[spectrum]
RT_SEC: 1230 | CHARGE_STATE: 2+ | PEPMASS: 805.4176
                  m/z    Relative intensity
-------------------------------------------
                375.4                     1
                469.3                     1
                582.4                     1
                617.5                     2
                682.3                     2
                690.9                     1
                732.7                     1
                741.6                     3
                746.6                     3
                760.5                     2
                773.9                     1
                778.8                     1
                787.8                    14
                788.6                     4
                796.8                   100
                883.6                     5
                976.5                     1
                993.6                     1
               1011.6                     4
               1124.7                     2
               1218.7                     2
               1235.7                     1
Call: QTQQLQHELETVR (confidence 99%)
Modifications: none | Chemical formula: C67H112N22O24 | Precursor mass error: -0.8 ppm | Intensity explained: 81% | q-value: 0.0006 | Protein match: Vesicle-associated protein 2-1 (PVA21, Q9LVU1) | Organism: Arabidopsis thaliana | Precursor neutral mass: 1608.821 Da | Order not shown by the fragments: T2-Q4, L9-E10, T11-R13
Marked peaks:
mz,ion
375.4,y3
469.3,b4-NH3
582.4,b5-NH3
617.5,y5
741.6,y12 2+
746.6,y6
796.8,prec-H2O 2+
883.6,y7
976.5,b8-NH3
1011.6,y8
1124.7,y9
1218.7,b10-NH3

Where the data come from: In terms of species, the sample is from Arabidopsis thaliana. Tandem affinity purification of a tagged ER protein (VAP27-1) from Arabidopsis cell suspension cultures to find interacting proteins, including the mitochondrial TraB family protein. Enzymatic digestion was performed using trypsin. For these measurements the instrument was LTQ Orbitrap Velos. Fragments were measured at unit resolution, so match them within 0.5 m/z.